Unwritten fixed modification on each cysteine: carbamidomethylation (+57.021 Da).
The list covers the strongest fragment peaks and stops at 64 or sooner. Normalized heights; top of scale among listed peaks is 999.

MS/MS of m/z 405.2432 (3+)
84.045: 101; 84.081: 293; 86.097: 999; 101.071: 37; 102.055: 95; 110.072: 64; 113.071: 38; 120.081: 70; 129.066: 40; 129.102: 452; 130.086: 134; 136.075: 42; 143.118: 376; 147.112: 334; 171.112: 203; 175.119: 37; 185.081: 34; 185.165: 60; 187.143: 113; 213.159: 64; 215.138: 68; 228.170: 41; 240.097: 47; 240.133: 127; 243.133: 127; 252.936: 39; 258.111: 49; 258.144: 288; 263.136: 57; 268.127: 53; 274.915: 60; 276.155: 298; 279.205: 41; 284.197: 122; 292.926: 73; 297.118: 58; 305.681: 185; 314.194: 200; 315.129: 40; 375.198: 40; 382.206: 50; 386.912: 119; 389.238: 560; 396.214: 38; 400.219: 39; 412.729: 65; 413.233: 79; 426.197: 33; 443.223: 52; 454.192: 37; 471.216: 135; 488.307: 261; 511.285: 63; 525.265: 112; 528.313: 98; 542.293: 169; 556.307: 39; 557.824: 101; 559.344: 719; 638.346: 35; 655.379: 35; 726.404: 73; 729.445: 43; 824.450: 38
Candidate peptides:
1. VKEQGIAVLEK, high
Mods: none
Molecular formula: C54H96N14O17
Intensity explained: 74%
Source protein: Oxidoreductase (BATR1942_16265, A0ABM5M227)
Neutral mass: 1212.708 Da
Order not shown by the fragments: E3-Q4
Explained peaks:
84.045  E-H2O immonium
84.081  K-NH3 immonium
86.097  L/I immonium
101.071  Q immonium
102.055  E immonium
129.102  y1-H2O
130.086  y1-NH3
143.118  int(GI-CO)
147.112  y1
171.112  int(GI)
185.165  int(VL-CO)
213.159  int(VL)
215.138  int(LE-CO)
228.170  b2
243.133  int(LE)
258.144  y2-H2O
263.136  b5-NH3^2+
276.155  y2
284.197  int(IAV)
297.118  int(EQG-H2O)
315.129  int(EQG)
389.238  y3
443.223  int(KEQG)
488.307  y4
525.265  b5-NH3
542.293  b5
557.824  y10^2+
559.344  y5
638.346  b6-NH3
655.379  b6
729.445  y7

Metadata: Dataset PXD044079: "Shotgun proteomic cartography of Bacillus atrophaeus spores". Organism(s): Bacillus atrophaeus ATCC 9372. Conditions of this sample: strain: ATCC 9372; material: spores; extract: SDS-PAGE single band, trypsin digest. Digestion was done with trypsin. The spectra were recorded on Q Exactive HF.